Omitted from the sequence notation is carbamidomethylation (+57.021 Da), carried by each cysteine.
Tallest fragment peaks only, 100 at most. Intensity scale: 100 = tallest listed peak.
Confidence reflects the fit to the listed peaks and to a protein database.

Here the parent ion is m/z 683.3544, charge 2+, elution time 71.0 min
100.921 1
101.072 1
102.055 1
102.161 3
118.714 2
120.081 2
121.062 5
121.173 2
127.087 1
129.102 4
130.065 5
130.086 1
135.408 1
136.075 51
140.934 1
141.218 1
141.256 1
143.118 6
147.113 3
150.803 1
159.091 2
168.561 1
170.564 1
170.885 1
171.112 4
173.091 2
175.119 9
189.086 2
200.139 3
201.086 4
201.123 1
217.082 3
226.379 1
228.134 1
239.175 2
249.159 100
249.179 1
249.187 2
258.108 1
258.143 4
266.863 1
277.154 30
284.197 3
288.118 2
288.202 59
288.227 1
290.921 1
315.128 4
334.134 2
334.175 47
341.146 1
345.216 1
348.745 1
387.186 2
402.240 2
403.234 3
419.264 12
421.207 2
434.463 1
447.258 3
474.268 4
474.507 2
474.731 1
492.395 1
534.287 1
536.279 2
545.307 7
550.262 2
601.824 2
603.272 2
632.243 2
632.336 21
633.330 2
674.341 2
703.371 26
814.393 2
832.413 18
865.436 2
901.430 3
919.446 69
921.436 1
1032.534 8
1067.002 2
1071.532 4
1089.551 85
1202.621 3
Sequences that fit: {"YIGLSEASAADIR": "very high"}
Modified residues: none
Calculated mass: 1364.6936 Da
Precursor error: +0.5 ppm
Bond coverage: 11 of 12
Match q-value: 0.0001
Peak identities: 102.055 (imm E); 136.075 (imm Y); 143.118 (int. IG-CO); 171.112 (int. IG); 173.091 (int. EA-CO); 175.119 (y1); 189.086 (int. SE-CO); 201.086 (int. EA); 201.123 (int. LS); 217.082 (int. SE); 249.159 (a2); 258.108 (int. AAD); 258.143 (int. GLS); 277.154 (b2); 284.197 (int. IGL); 288.118 (int. SEA); 288.202 (y2); 334.175 (b3); 387.186 (int. GLSE); 419.264 (a4); 447.258 (b4); 474.268 (y4); 534.287 (b5); 536.279 (y11-H2O++); 545.307 (y5); 601.824 (y12++); 632.336 (y6); 674.341 (prec-H2O++); 703.371 (y7); 832.413 (y8); 901.430 (y9-H2O); 919.446 (y9); 1032.534 (y10); 1071.532 (y11-H2O); 1089.551 (y11)

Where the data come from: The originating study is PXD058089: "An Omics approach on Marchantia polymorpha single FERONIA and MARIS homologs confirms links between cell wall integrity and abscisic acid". Taxonomy: Marchantia polymorpha. Recorded for this sample: run type: fraction series; material: thallus with rhizoids; pooled conditions: Tak-1, Tak-2, Mpfer-1, Mpmri-1; extract: strong cation exchange fractionation; fraction: SCX fraction 6. The digesting enzyme was trypsin. Fragmentation by HCD; spectra measured on Q Exactive Plus.